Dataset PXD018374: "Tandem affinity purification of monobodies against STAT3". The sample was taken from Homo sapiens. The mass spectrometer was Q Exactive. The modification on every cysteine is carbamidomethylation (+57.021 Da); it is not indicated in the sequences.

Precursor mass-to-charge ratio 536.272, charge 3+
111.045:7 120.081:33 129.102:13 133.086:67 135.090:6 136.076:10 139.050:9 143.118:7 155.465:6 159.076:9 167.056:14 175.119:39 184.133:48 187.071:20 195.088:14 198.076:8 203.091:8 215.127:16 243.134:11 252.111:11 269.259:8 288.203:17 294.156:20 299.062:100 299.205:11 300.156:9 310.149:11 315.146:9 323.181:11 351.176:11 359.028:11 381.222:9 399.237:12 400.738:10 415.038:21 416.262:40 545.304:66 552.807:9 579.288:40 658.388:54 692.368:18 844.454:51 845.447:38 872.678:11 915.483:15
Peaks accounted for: none made
Shortlist: unassigned
Observed mass: 1605.794 Da